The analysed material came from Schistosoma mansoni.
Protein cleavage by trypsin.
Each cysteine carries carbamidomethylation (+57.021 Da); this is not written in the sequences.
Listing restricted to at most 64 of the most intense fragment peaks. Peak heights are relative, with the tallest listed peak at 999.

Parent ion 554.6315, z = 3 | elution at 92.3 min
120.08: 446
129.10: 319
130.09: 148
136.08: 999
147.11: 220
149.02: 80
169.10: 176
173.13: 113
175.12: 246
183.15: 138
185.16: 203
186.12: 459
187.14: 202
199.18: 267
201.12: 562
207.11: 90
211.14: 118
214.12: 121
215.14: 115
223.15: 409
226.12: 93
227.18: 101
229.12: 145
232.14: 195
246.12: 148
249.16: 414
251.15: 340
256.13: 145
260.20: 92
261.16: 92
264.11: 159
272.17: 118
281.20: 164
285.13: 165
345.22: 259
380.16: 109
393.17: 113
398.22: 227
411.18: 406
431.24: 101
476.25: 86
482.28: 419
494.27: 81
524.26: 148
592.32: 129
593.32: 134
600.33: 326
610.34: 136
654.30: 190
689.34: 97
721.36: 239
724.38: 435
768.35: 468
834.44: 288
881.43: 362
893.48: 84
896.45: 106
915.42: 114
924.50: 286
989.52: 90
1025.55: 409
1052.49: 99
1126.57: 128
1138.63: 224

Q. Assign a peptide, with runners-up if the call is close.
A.
1. SWHIITSINQHLGR, almost certain

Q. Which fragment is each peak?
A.
- y1+, 175.12
- y2+, 232.14
- y3+, 345.22
- y4+, 482.28
- y5+, 610.34
- y6+, 724.38
- y8+, 924.50
- y9+, 1025.55
- y10+, 1138.63
- b3+, 411.18
- b4+, 524.26
- y5-NH3+, 593.32
- b3-H2O+, 393.17
- a2+, 246.12

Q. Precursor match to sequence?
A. Calculated m/z: 554.6339; error: -4.3 ppm.